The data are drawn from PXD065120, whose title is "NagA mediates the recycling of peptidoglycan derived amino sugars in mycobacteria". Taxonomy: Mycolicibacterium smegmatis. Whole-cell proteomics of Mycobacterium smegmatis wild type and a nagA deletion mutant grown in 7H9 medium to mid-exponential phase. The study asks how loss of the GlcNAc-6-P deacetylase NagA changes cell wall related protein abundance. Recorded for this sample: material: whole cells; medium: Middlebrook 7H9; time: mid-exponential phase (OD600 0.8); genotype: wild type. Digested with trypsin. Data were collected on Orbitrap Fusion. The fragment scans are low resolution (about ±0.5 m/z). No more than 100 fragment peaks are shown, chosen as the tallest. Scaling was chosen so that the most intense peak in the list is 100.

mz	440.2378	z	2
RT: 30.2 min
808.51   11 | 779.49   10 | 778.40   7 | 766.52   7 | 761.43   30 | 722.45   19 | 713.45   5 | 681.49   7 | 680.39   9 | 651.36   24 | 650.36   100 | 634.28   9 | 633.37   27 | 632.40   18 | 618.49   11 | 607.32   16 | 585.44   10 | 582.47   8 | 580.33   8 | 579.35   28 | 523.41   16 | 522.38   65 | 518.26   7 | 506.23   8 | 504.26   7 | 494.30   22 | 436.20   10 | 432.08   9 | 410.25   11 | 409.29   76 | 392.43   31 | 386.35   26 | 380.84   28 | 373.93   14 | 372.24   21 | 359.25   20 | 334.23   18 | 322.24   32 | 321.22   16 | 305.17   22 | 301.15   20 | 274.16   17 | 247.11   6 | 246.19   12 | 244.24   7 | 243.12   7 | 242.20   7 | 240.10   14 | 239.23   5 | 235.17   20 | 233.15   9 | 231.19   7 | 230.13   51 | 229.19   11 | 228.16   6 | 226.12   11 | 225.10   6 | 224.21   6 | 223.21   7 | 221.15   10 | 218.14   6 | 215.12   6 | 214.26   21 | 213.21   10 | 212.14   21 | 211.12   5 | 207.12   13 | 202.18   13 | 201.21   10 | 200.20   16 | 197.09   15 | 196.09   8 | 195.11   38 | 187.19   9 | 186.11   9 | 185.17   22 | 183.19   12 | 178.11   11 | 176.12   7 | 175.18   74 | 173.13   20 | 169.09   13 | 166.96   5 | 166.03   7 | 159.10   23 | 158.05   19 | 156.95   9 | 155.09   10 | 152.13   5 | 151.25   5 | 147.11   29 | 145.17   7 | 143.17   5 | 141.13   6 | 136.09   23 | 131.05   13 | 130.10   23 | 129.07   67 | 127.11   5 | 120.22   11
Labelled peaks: y5 = 650.36, y3 = 409.29, y1 = 175.18, y4 = 522.38, b2 = 230.13, y2 = 322.24, y6-17 = 761.43, y5-17 = 633.37, y5 isotope = 651.36, y2-17 = 305.17, b2-18 = 212.14, y5-18 = 632.40, y4 isotope = 523.41, a2 = 202.18, y3 isotope = 410.25, imm. F = 120.22, y5-17 isotope = 634.28, y4-18 = 504.26, y6 = 778.40
Peptide: TQQISFR, probability 99%
Modified residues: none
Elemental formula: C38H62N12O12
Theoretical neutral mass: 878.4610 Da
Matched intensity: 36%
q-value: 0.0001
Protein match: Polyphosphate kinase (ppk, A0QUZ3)
Observed mass: 878.461 Da